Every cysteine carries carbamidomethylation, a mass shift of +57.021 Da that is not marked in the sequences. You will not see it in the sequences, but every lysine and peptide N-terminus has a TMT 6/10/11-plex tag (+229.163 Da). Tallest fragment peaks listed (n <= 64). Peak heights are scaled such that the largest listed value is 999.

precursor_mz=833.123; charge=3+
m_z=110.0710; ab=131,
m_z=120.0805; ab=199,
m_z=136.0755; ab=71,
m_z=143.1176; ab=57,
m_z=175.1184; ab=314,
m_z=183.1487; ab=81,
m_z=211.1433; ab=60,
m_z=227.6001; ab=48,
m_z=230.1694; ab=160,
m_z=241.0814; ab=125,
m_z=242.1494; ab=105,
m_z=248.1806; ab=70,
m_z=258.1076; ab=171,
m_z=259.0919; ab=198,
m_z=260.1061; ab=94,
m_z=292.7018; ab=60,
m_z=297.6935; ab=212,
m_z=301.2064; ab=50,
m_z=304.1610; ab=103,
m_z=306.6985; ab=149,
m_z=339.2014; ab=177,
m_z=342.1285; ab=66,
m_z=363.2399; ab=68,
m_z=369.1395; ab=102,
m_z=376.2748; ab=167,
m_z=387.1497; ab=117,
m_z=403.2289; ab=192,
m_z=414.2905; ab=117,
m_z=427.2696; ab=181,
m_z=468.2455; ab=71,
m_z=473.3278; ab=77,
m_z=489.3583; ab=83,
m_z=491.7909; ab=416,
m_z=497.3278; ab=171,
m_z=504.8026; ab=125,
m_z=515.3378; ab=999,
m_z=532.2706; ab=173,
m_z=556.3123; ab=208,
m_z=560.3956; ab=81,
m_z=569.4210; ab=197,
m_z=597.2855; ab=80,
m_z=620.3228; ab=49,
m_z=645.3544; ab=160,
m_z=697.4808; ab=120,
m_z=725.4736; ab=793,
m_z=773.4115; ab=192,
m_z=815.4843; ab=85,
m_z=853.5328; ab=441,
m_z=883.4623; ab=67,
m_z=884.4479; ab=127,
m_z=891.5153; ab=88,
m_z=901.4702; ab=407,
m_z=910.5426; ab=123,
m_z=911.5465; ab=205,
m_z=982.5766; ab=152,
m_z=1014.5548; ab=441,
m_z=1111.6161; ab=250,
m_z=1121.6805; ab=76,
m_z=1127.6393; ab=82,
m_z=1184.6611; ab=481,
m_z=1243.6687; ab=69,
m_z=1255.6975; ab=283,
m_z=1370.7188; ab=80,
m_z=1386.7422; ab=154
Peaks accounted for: 175.1184 -> y1 +R; 304.1610 -> y2 +E; 403.2289 -> y3 +V; 532.2706 -> y4 +E; 645.3544 -> y5 +I; 773.4115 -> y6 +Q; 901.4702 -> y7 +Q; 1014.5548 -> y8 +L; 1127.6393 -> y9 +L; 1184.6611 -> y10 +G; 1255.6975 -> y11 +A; 1386.7422 -> y12 +M; 301.2064 -> b1 +A; 414.2905 -> b2 +L; 515.3378 -> b3 +T; 725.4736 -> b5 +PL; 853.5328 -> b6 +Q; 982.5766 -> b7 +E; 1111.6161 -> b8 +E; 1370.7188 -> b11 +MAG; 883.4623 -> y7-H2O; 884.4479 -> y7-NH3; 497.3278 -> b3-H2O; 697.4808 -> a5; 183.1487 -> internal-PL-CO; 211.1433 -> internal-PL; 241.0814 -> internal-EE-H2O; 242.1494 -> internal-LQ; 258.1076 -> internal-QE; 259.0919 -> internal-EE; 260.1061 -> internal-MAG; 339.2014 -> internal-PLQ; 369.1395 -> internal-QEE-H2O; 387.1497 -> internal-QEE; 468.2455 -> internal-PLQE; 597.2855 -> internal-PLQEE; 230.1694 -> tag ion
What it could be: {"ALTPLQEEMAGLLQQIEVER": "high"}
Calculated monoisotopic mass: 2496.3461 Da | Matched intensity: 70% | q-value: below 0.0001 | Species: Mus musculus | Residues whose order the peaks leave open: P4-L5

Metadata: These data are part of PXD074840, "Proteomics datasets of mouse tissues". The sample is from Mus musculus. The sample: strain: C57BL/6N; sex: male and female mixed in TMT set. Protein cleavage by trypsin. MS instrument: Orbitrap Exploris 240 | fragmentation: HCD.